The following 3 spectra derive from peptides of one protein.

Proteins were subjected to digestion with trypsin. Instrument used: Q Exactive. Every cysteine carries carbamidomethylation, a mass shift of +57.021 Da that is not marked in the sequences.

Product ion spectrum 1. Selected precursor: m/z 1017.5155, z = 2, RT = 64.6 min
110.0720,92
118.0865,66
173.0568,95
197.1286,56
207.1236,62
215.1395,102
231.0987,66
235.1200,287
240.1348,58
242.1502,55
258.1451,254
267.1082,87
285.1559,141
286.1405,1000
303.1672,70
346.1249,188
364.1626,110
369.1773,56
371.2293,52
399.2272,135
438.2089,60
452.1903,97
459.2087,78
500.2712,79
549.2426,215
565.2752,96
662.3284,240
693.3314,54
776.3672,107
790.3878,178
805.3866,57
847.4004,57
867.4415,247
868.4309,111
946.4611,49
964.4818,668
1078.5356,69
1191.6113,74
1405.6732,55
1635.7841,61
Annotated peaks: 286.1405 (b3); 964.4818 (y9); 235.1200 (internal PH); 258.1451 (a3); 867.4415 (y8); 662.3284 (internal PHEGQI); 549.2426 (internal PHEGQ); 346.1249 (internal TED); 285.1559 (y3-18); 399.2272 (b4); 364.1626 (internal PHE); 215.1395 (internal IT); 452.1903 (internal HEGQ); 173.0568 (b2); 110.0720 (imm H); 267.1082 (internal HE); 500.2712 (b5); 459.2087 (internal ITED); 1191.6113 (y11); 303.1672 (y3); 1078.5356 (y10); 231.0987 (internal TE); 118.0865 (y1); 207.1236 (internal PH-28); 1635.7841 (y15); 197.1286 (internal IT-18); 242.1502 (internal QI); 371.2293 (a4); 946.4611 (y9-18)
Assignment: DGLITEDVLNPHEGQIQGV (prob. 99%)

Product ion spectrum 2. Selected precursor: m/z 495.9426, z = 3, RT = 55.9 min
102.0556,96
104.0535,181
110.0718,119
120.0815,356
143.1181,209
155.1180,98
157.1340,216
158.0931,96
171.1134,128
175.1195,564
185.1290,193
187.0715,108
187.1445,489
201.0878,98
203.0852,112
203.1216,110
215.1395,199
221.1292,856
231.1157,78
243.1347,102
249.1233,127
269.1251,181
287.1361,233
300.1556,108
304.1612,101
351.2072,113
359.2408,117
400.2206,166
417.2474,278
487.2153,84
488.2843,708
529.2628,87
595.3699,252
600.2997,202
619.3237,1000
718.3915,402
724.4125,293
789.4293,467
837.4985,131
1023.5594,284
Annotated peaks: 221.1292 (a2); 175.1195 (y1); 120.0815 (imm F); 724.4125 (y6); 1023.5594 (y9); 595.3699 (y5); 837.4985 (y7); 249.1233 (b2); 110.0718 (imm H); 359.2408 (y3); 300.1556 (internal LGE); 158.0931 (y1-17); 102.0556 (imm E); 231.1157 (b2-18)
Assignment: TFTLGEIEVHALR (prob. 99%)
Likely also present: IAESAGAVAVMALER, 3+, precursor 496.60. Ions: 185.1290 (b2); 304.1612 (y2); 417.2474 (y3); 488.2843 (y4); 529.2628 (b6); 600.2997 (b7); 619.3237 (y5); 718.3915 (y6); 789.4293 (y7)

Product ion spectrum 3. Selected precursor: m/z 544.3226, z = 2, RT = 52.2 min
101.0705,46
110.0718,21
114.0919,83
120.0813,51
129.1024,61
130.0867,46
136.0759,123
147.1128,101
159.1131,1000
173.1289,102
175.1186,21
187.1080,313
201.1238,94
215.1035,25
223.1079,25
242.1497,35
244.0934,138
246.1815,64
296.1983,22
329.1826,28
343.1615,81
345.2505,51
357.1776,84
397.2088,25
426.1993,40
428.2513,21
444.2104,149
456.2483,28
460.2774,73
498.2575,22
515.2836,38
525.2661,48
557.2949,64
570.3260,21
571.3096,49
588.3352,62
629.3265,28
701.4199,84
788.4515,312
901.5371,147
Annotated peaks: 159.1131 (a2); 187.1080 (b2); 788.4515 (y7); 444.2104 (internal SLQD); 901.5371 (y8); 244.0934 (internal QD); 173.1289 (internal IS-28); 147.1128 (y1); 201.1238 (internal IS); 357.1776 (internal LQD); 701.4199 (y6); 343.1615 (internal QDV); 460.2774 (y4); 246.1815 (y2); 588.3352 (y5); 129.1024 (y1-18); 345.2505 (y3); 571.3096 (y5-17); 101.0705 (imm Q); 130.0867 (y1-17); 242.1497 (internal LQ); 329.1826 (internal SLQ); 456.2483 (internal LQDV); 215.1035 (internal DV); 570.3260 (y5-18)
Assignment: SVISLQDVVK (prob. 99%)

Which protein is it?
ABC transporter ATP-binding protein (FUT82_12190, A0A0B7GUL2, Treponema phagedenis).

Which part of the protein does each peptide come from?
SVISLQDVVK (2-11), TFTLGEIEVHALR (12-24), DGLITEDVLNPHEGQIQGV (217-235).

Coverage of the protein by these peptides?
42 of 235 residues (18%).